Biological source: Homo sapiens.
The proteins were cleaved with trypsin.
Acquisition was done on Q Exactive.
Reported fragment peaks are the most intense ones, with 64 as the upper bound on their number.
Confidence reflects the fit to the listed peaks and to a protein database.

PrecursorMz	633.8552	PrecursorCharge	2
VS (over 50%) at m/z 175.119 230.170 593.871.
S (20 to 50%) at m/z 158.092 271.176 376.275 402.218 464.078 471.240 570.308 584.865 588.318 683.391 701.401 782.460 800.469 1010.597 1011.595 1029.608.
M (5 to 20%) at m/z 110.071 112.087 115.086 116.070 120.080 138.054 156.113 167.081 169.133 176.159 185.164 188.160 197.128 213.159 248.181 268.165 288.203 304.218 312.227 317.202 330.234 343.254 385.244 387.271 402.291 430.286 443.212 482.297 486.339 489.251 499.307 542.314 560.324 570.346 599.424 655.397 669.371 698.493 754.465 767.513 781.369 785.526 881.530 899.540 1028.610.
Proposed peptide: [TMT6plex]-GDS[Phospho]VIVVLR
P(correct): 0.99
Modifications: a TMT 6/10/11-plex tag on the N-terminus and phosphorylation on S3; Chemical formula: C50[13C]4H97N13[15N]O18P; Theoretical neutral mass: 1265.6947 Da; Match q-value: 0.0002; Protein: Small nuclear ribonucleoprotein Sm D2 (SNRPD2, P62316); Position in protein: 103-111; Protein's organism: Homo sapiens; Measured neutral mass: 1265.696 Da; Order not shown by the fragments: G1-D2
Peak labels:
Imm-R-NH3	112.087
y1-NH3	158.092
y1	175.119
cleaved tag	230.170
y2-NH3	271.176
y2	288.203
VIV internal	312.227
y3	387.271
b2	402.218
b3-H3PO4	471.240
y4	486.339
b4-H3PO4	570.308
prec-H3PO4++	584.865
y5	599.424
b5-H3PO4	683.391
y6	698.493
y7-H3PO4	767.513
b5	781.369
b6-H3PO4	782.460
b7-H3PO4	881.530